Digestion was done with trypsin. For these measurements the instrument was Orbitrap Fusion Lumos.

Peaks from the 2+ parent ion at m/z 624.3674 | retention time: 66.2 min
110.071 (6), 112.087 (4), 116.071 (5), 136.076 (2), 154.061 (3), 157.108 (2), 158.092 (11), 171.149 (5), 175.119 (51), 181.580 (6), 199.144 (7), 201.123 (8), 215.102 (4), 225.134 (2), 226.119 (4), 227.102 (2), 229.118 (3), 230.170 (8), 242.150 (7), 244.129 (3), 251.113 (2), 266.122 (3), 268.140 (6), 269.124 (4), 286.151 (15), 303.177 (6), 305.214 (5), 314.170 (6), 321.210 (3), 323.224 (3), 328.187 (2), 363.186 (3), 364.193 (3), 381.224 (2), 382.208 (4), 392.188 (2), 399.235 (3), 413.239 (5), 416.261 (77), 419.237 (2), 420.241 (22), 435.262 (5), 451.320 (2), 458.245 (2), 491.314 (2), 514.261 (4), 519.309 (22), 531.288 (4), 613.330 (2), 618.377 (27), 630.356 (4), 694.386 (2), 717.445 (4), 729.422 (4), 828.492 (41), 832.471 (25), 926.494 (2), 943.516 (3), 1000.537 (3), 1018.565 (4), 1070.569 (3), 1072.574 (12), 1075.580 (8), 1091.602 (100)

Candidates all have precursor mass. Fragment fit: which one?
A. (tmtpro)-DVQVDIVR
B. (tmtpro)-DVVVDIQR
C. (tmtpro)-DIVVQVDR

B, that is, (tmtpro)-DVVVDIQR.

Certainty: 0.99
Fragment matches: 112.09 imm(R-NH3) | 157.11 y1-H2O | 158.09 y1-NH3 | 171.15 int VV-CO | 175.12 y1 | 199.14 int VV | 201.12 int DI-CO | 215.10 int VD | 229.12 int DI | 242.15 int IQ | 286.15 y2-NH3 | 303.18 y2 | 305.21 cleaved tag | 314.17 int VVD | 328.19 int VDI | 399.24 y3-NH3 | 413.24 int VVVD | 416.26 y3 | 420.24 b1 | 491.31 a2 | 514.26 y4-NH3 | 519.31 b2 | 531.29 y4 | 613.33 y5-NH3 | 618.38 b3 | 630.36 y5 | 717.45 b4 | 729.42 y6 | 828.49 y7 | 832.47 b5